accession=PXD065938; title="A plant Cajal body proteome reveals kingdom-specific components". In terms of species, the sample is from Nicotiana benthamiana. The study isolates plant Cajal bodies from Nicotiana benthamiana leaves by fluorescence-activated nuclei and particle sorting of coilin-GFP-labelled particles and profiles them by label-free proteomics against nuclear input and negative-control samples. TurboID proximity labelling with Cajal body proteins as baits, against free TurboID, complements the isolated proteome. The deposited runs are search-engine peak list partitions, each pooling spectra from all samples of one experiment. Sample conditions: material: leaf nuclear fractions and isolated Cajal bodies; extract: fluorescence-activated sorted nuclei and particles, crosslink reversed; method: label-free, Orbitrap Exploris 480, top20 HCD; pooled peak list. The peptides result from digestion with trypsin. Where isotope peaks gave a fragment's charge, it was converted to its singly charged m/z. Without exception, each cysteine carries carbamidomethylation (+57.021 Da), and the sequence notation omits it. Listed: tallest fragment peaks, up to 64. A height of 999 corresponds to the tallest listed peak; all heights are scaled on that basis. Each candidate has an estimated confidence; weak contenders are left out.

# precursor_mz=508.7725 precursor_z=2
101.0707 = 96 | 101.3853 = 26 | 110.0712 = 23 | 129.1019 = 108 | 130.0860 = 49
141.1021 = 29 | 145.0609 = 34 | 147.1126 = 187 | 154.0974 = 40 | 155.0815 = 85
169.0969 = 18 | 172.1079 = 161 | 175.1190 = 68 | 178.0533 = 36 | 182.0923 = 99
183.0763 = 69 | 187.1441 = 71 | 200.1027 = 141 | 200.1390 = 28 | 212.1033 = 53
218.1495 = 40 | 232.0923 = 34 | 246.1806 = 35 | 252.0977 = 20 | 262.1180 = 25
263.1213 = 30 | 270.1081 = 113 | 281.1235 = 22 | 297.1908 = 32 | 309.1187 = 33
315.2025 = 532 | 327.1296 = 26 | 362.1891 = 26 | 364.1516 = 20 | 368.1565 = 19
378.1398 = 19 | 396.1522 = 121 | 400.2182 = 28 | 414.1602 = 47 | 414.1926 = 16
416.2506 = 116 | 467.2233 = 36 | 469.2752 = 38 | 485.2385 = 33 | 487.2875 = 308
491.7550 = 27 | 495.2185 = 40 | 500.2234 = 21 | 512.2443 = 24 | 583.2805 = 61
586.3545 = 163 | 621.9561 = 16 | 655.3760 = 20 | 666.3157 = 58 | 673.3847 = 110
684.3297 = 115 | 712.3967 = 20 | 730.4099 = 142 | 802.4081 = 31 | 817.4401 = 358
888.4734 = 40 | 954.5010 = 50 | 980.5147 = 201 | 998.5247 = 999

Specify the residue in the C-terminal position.
That is lysine (K).

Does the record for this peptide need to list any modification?
None.

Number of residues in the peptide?
Its length is 11 residues.

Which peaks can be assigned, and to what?
y1 +K	147.1126
y2 +A	218.1495
y3 +P	315.2025
y4 +T	416.2506
y5 +A	487.2875
y6 +V	586.3545
y7 +S	673.3847
y8 +G	730.4099
y9 +S	817.4401
y10 +A	888.4734
b2 +QA	200.1027
y1-H2O	129.1019
y1-NH3	130.0860
y2-H2O	200.1390
y3-H2O	297.1908
y5-H2O	469.2752
y7-H2O	655.3760
y8-H2O	712.3967
y9-H2O^2	400.2182
b2-H2O	182.0923
b2-NH3	183.0763
b3-NH3	270.1081
b4-NH3	327.1296
b5-NH3	414.1602
b6-H2O	512.2443
b7-H2O	583.2805
b8-H2O	684.3297
a1	101.0707
a2	172.1079
internal PA-CO	141.1021
internal SG	145.0609
internal PA	169.0969
internal SGS	232.0923

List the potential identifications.
QASGSVATPAK (prob. 99%)

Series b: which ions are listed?
b2.